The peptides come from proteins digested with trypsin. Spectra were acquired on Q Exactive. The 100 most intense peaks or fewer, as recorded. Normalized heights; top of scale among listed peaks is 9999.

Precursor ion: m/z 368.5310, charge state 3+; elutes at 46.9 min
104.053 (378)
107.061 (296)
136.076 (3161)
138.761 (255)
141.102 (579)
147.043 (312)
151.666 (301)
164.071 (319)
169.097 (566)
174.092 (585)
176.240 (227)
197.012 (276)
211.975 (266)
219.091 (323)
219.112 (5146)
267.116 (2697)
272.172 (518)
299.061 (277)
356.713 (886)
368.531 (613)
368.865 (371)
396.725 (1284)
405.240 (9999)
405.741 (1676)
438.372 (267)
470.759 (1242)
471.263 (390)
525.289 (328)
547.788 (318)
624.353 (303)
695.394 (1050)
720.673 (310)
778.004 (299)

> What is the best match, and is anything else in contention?
YMPAVRNPR (secure)

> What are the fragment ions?
272.172 → y_2
356.713 → y_6 2+
405.240 → y_7 2+
470.759 → y_8 2+
525.289 → y_4-NH3
624.353 → y_5-NH3
695.394 → y_6-NH3
396.725 → y_7-NH3 2+
267.116 → a_2
368.531 → parent 3+
141.102 → internal PA-CO
169.097 → internal PA
104.053 → Imm-M
136.076 → Imm-Y
368.865 → parent 3+ 13C
405.741 → y_7 2+ 13C
471.263 → y_8 2+ 13C